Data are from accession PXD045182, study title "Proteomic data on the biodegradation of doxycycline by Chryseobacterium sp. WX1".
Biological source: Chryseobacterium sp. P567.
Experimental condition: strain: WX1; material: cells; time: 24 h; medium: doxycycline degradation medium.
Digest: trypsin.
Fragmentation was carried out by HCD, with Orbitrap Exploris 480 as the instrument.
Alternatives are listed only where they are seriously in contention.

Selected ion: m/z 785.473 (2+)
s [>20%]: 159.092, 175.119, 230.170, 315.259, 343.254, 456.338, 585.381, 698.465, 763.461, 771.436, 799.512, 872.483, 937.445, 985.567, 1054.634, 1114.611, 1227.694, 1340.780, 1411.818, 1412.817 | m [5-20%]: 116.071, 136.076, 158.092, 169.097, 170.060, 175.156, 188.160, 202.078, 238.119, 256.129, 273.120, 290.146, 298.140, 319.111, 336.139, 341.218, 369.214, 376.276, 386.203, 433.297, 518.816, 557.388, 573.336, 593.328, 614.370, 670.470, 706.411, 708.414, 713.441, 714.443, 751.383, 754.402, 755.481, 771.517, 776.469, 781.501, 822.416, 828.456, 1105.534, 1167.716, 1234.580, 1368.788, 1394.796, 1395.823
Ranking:
- (tmt)-IIELTPTGIIDR - 0.99
Theoretical neutral mass: 1568.9340 Da
Bonds covered: 10 of 11
Measured neutral mass: 1568.931 Da
Residues whose order the peaks leave open: P6-T7
Annotation: cleaved tag 230.170, y1 175.119, y11 1227.694, b1 343.254, b5 799.512, b3 585.381, a1 315.259, y10 1114.611, b4 698.465, y7 771.436, y9 985.567, b2 456.338, y8 872.483, b8 1054.634, b11 1395.823, prec-H2O++ 776.469, b9 1167.716, y2-NH3 273.120, y3-NH3 386.203, internal PTG-H2O 238.119, a3 557.388, b5-H2O 781.501, y7-NH3 754.402, internal PTGI 369.214, y1-NH3 158.092, internal PTG 256.129, y2 290.146, y5 573.336, a5 771.517, a4 670.470